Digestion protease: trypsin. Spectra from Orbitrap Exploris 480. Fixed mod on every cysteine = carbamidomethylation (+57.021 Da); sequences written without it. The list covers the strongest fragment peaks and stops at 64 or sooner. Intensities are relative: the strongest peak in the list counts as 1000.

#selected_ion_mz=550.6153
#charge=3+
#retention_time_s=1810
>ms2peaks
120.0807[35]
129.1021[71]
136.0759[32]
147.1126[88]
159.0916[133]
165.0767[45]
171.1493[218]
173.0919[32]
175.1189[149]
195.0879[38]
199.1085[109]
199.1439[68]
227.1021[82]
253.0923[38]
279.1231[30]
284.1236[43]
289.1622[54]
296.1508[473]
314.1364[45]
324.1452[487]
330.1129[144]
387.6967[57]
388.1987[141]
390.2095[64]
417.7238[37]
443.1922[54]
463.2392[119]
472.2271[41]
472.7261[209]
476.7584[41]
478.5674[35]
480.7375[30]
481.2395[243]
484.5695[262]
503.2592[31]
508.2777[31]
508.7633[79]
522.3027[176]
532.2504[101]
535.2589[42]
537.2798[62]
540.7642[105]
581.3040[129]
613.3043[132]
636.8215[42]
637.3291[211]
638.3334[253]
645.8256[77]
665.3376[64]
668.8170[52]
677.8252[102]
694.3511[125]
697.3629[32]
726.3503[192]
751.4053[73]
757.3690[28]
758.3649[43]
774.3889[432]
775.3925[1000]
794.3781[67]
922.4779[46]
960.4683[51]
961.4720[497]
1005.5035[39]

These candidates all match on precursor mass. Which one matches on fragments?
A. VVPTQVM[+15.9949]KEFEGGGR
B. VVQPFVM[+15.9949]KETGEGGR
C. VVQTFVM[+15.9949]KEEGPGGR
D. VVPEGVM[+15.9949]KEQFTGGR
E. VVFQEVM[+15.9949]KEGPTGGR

Choose D, VVPEGVM[+15.9949]KEQFTGGR.

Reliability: 0.99
Interpreted peaks: y1 +R at 175.1189, y3 +GG at 289.1622, y4 +T at 390.2095, y5 +F at 537.2798, y6 +Q at 665.3376, y7 +E at 794.3781, y8 +K at 922.4779, y9++ +M[+15.9949] at 535.2589, y11++ +GV at 613.3043, y12++ +E at 677.8252, y13++ +P at 726.3503, y13+++ at 484.5695, b2 +VV at 199.1439, y9-CH4SO++ at 503.2592, y11-CH4SO++ at 581.3040, y12-CH4SO++ at 645.8256, y12-H2O++ at 668.8170, y13-CH4SO++ at 694.3511, a2 at 171.1493, Imm-F at 120.0807